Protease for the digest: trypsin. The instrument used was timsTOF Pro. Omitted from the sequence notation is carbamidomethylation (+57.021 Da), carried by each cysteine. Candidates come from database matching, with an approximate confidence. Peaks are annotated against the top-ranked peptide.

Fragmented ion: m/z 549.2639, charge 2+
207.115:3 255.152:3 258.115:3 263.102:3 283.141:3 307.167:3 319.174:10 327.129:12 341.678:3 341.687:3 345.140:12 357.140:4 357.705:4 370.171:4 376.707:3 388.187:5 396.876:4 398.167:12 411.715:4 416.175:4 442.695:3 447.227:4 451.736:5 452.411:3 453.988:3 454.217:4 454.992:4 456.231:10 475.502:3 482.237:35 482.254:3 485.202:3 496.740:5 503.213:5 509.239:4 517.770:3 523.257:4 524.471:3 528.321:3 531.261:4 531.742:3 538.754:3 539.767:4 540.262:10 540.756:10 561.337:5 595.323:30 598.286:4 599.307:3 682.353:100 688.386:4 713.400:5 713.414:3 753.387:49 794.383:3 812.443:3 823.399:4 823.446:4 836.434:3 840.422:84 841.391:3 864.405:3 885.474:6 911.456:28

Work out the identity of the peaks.
319.17 is y3, 327.13 is b4-H2O, 341.68 is y6 2+, 345.14 is b4, 398.17 is b5-H2O, 416.18 is b5, 447.23 is y9-H2O 2+, 456.23 is y9 2+, 482.24 is y4, 485.20 is b6-H2O, 503.21 is b6, 540.26 is p-H2O 2+, 540.76 is p-NH3 2+, 595.32 is y5, 598.29 is b7-H2O, 682.35 is y6, 753.39 is y7, 911.46 is y9

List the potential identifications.
DASAASLYGSR (0.85)

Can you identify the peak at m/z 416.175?
mz=416.175; ion=b5; description=the first 5 residues (DASAA), charge 1+

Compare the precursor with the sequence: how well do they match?
A theoretical m/z of 549.2647 puts the error at -1.5 ppm.

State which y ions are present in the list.
y3, y4, y5, y6, y7 and y9.

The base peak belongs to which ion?
Ion y6 is the peak at m/z 682.353: the last 6 residues (SLYGSR), charge 1+.